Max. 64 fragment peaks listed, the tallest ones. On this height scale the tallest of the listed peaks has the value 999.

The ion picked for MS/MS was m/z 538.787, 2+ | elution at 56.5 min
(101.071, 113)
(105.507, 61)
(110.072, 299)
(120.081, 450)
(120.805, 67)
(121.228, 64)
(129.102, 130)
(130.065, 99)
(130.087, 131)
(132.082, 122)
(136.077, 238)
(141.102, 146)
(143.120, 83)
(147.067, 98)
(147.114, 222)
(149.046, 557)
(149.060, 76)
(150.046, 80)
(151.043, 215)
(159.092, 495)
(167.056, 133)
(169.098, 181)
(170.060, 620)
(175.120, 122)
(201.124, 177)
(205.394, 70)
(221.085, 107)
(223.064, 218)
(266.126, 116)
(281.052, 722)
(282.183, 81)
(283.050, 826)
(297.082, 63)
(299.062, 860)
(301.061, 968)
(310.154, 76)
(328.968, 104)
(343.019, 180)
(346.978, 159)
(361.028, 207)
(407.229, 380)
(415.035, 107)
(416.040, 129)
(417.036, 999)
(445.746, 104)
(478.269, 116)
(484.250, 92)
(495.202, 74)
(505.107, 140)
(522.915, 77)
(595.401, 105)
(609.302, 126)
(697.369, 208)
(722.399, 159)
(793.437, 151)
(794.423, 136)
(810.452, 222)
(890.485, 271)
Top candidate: WPAIMAPYK
ID confidence: 99%
Close rivals: nothing close
PTMs: none
Elemental formula: C53H77N11O11S
Calculated mass: 1075.5525 Da
Matched intensity: 20%
Bond coverage: 7 of 8
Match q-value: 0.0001
Organism: Saccharomyces cerevisiae
Neutral mass: 1075.559 Da
Residues whose order the peaks leave open: P7-Y8
Fragment matches:
(101.071, 113) (n/a)
(105.507, 61) (n/a)
(110.072, 299) (n/a)
(120.081, 450) (n/a)
(120.805, 67) (n/a)
(121.228, 64) (n/a)
(129.102, 130) (y1-H2O)
(130.065, 99) (n/a)
(130.087, 131) (y1-NH3)
(132.082, 122) (n/a)
(136.077, 238) (Imm-Y)
(141.102, 146) (n/a)
(143.120, 83) (n/a)
(147.067, 98) (n/a)
(147.114, 222) (y1)
(149.046, 557) (n/a)
(149.060, 76) (n/a)
(150.046, 80) (n/a)
(151.043, 215) (n/a)
(159.092, 495) (Imm-W)
(167.056, 133) (n/a)
(169.098, 181) (n/a)
(170.060, 620) (n/a)
(175.120, 122) (n/a)
(201.124, 177) (n/a)
(205.394, 70) (n/a)
(221.085, 107) (n/a)
(223.064, 218) (n/a)
(266.126, 116) (b2-H2O)
(281.052, 722) (n/a)
(282.183, 81) (n/a)
(283.050, 826) (n/a)
(297.082, 63) (n/a)
(299.062, 860) (n/a)
(301.061, 968) (n/a)
(310.154, 76) (n/a)
(328.968, 104) (n/a)
(343.019, 180) (n/a)
(346.978, 159) (n/a)
(361.028, 207) (n/a)
(407.229, 380) (y3)
(415.035, 107) (n/a)
(416.040, 129) (n/a)
(417.036, 999) (n/a)
(445.746, 104) (y8++)
(478.269, 116) (y4)
(484.250, 92) (n/a)
(495.202, 74) (n/a)
(505.107, 140) (n/a)
(522.915, 77) (n/a)
(595.401, 105) (n/a)
(609.302, 126) (y5)
(697.369, 208) (n/a)
(722.399, 159) (y6)
(793.437, 151) (y7)
(794.423, 136) (n/a)
(810.452, 222) (n/a)
(890.485, 271) (y8)

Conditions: Organism(s): Saccharomyces cerevisiae. Experimental condition: material: mitochondria; genotype: wild type; method: Orbitrap Exploris 480, DDA positive mode. Protease: trypsin. Peptide fragmentation: HCD.